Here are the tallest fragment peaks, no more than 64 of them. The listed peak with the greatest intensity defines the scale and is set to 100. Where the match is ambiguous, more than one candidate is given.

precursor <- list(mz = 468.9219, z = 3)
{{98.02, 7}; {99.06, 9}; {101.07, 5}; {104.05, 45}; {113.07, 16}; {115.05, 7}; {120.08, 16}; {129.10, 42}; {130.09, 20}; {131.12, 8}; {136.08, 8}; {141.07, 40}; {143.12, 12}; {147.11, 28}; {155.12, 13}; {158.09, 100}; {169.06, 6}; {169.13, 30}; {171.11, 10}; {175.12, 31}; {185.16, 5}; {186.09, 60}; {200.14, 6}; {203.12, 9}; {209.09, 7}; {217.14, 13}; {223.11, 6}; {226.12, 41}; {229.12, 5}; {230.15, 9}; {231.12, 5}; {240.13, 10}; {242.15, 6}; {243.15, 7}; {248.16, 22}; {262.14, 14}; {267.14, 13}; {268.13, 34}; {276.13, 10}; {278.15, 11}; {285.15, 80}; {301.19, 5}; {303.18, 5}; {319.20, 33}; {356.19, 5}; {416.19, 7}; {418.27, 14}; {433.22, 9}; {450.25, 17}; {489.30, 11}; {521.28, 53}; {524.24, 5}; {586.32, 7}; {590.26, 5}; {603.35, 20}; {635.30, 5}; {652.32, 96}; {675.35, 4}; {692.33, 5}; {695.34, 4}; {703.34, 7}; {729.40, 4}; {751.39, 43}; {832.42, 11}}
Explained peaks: 104.05 immonium M; 129.10 y1-H2O; 130.09 y1-NH3; 147.11 y1; 229.12 b4-H2O^2; 230.15 y2-H2O; 248.16 y2; 301.19 y3-H2O; 319.20 y3; 418.27 y4; 489.30 y5; 586.32 y6-NH3; 590.26 b5; 603.35 y6; 675.35 a6; 703.34 b6
Candidate sequences:
- MNKTDLVNAVATK: 0.99
Theoretical neutral mass: 1403.7442 Da
Matched intensity: 23%
Cleavages seen: 8 of 12
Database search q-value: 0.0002
Species: Priestia megaterium
Observed mass: 1403.744 Da
Stretches of unproven order: M1-D5
Probable second peptide in the scan: NAVMAFQR [z=2] - 175.12 y1; 186.09 b2; 285.15 b3; 303.18 y2; 416.19 b4; 450.25 y3; 521.28 y4; 652.32 y5; 751.39 y6

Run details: Source species: Priestia megaterium NBRC 15308 = ATCC 14581. Conditions of this sample: strain: NBRC 15308 (ATCC 14581). Peptides were produced with trypsin as the protease. Analysis was carried out on Q Exactive.